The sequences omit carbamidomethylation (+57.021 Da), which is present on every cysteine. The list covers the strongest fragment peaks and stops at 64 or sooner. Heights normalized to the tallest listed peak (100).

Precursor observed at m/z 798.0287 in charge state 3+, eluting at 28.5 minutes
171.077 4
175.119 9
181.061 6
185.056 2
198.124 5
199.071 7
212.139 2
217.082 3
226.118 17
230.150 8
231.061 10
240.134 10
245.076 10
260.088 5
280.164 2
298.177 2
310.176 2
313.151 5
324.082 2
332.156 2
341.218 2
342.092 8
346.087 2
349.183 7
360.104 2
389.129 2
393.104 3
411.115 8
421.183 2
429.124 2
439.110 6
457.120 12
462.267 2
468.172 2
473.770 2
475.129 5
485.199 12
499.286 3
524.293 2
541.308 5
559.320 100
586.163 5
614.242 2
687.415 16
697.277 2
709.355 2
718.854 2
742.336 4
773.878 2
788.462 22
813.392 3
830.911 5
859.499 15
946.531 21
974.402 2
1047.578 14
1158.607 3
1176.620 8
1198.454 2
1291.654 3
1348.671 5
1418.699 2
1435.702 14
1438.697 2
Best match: EDDDEKPQSGDETSATKPLSSR, 99%
Calculated monoisotopic mass: 2391.0674 Da; Intensity explained: 83%; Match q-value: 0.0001; Protein: Glutathione transferase 3 (GTT3, P39996); Location: 108-129; Taxon: Saccharomyces cerevisiae; Measured neutral mass: 2391.064 Da
Identified fragments:
ion	m/z
y_1	175.12
internal PQ-CO	198.12
internal TK-H2O	212.14
a_2	217.08
internal PQ	226.12
internal TK	230.15
internal DD	231.06
b_2	245.08
internal SGD	260.09
y_5^2	280.16
internal PLS	298.18
internal PQS	313.15
y_3-NH3	332.16
b_3-H2O	342.09
internal DDD	346.09
y_3	349.18
b_3	360.10
internal SGDE	389.13
b_4-H2O	457.12
y_4	462.27
y_9^2	473.77
b_4	475.13
internal PQSGD	485.20
y_10^2	524.29
y_5-H2O	541.31
y_5	559.32
b_5-H2O	586.16
internal PQSGDE	614.24
y_6	687.42
y_14-H2O^2	709.36
y_15-NH3^2	773.88
y_7	788.46
y_16^2	830.91
y_8	859.50
y_9	946.53
y_10	1047.58
y_11-H2O	1158.61
y_11	1176.62
b_11-H2O	1198.45
y_12	1291.65
y_13	1348.67
y_14	1435.70

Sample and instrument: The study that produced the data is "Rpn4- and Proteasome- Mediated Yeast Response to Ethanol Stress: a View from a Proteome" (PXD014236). The sample under study is from Saccharomyces cerevisiae. Baker's yeast strains (wild type, RPN4 deletion, and reduced-proteasome PRE1 promoter mutant) were exposed briefly to ethanol. The proteomes were compared to see how the ubiquitin-proteasome system and Rpn4 shape the ethanol stress response. Sample details: medium: YPD. Digested with trypsin. Instrument: Q Exactive HF.